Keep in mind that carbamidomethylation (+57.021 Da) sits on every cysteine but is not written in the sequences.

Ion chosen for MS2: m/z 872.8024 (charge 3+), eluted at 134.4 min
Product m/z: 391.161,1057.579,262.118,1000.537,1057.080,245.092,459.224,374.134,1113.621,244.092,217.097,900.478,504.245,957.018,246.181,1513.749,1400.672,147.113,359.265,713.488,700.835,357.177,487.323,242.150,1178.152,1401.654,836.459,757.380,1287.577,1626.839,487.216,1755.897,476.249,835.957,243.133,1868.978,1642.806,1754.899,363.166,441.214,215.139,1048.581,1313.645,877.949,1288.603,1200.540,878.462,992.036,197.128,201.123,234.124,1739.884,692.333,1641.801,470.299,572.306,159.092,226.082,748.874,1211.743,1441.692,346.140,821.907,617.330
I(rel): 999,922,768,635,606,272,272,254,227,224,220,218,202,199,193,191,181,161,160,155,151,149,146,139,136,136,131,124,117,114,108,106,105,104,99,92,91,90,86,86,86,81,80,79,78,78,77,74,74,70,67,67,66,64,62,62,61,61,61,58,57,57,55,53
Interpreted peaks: 147.113 y1 +K, 246.181 y2 +V, 359.265 y3 +L, 487.323 y4 +Q, 713.488 y6 +LI, 1211.743 y10, 835.957 y14++, 900.478 y15++ +E, 957.018 y16++ +L, 1000.537 y17++ +S, 1057.080 y18++ +L, 1113.621 y19++ +I, 1178.152 y20++ +E, 262.118 b2 +FN, 391.161 b3 +E, 504.245 b4 +I, 617.330 b5 +L, 470.299 y4-NH3, 245.092 b2-NH3, 374.134 b3-NH3, 487.216 b4-NH3, 234.124 a2, 363.166 a3, 476.249 a4, 201.123 internal LS, 215.139 internal EI-CO, 226.082 internal NE-H2O, 242.150 internal IQ, 243.133 internal EI, 244.092 internal NE, 357.177 internal NEI, 836.459 y14++ isotope, 1057.579 y18++ isotope
Peptide candidates:
- FNEILSLETNEDRINDLIQLVK, very high
Calculated mass: 2615.3806 Da
Precursor mass error: +1.8 ppm
Share of listed intensity explained: 71%
Bonds covered: 13 of 21
Protein match: Uncharacterized protein (Bd3697, Q6MH60)
Position in protein: 112-133
Organism: Bdellovibrio bacteriovorus
Stretches of unproven order: F1-N2, T9-D12, R13-D16

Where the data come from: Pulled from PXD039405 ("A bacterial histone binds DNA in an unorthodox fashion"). The sample: organism: Bdellovibrio bacteriovorus; material: cells; extract: whole cell extract; method: Q Exactive, HCD, 120 min gradient. Protein digestion was performed with trypsin. Fragmentation | HCD.